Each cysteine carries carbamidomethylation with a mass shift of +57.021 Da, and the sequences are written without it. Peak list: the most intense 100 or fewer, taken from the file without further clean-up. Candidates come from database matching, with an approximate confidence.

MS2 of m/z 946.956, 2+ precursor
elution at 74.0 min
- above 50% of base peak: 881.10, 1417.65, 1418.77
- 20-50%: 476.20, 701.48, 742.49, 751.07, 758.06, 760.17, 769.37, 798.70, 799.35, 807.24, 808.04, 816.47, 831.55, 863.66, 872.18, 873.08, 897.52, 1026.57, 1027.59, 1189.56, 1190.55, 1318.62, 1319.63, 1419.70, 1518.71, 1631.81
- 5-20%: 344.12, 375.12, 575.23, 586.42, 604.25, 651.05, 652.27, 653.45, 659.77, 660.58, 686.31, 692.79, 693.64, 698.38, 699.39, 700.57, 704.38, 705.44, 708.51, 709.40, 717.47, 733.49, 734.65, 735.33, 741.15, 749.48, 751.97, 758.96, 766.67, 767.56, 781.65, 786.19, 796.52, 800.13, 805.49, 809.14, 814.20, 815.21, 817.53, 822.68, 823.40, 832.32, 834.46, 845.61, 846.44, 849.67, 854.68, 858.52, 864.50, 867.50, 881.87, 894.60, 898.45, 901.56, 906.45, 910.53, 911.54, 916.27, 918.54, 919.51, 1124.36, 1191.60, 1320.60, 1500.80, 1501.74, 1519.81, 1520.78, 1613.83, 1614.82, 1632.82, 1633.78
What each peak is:
1417.65 b12
881.10 b15^2
1418.77 b12 isotope
1318.62 b11
1189.56 b10
1026.57 b9
816.47 b14^2
1319.63 b11 isotope
1190.55 b10 isotope
476.20 y4
897.52 b8 or y15^2
1518.71 b13
1631.81 b14
769.37 b7
1027.59 b9 isotope
698.38 b6
1519.81 b13 isotope
1613.83 b14-18
1632.82 b14 isotope
575.23 y5
375.12 y3
867.50 y7
1501.74 b13-17
704.38 y6
686.31 y6-18
1500.80 b13-18
586.42 b10-18^2
Peptide: VTHVFNAQEYEVTLEN (confidence 99%)
Mods: none | Theoretical neutral mass: 1891.8952 Da | Matched intensity: 42% | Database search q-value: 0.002 | From protein: Translation initiation factor IF-1 (infA, Q601J2) | Protein positions: 16-31 | Organism: Mesomycoplasma hyopneumoniae | Observed mass: 1891.897 Da | Cleavage: one end was not made by the enzyme | Order not shown by the fragments: V1-N6, Q8-E9

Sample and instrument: The study's record names Mesomycoplasma hyopneumoniae 232 and Mycoplasma feriruminatoris. Experimental condition: strain: 232; material: cells; medium: Hayflick medium without glucose with 0.5% sodium pyruvate; time: 48 h growth. The digest was prepared with trypsin. These are CID spectra acquired on LTQ Orbitrap Velos. Fragment tolerance: 0.5 m/z.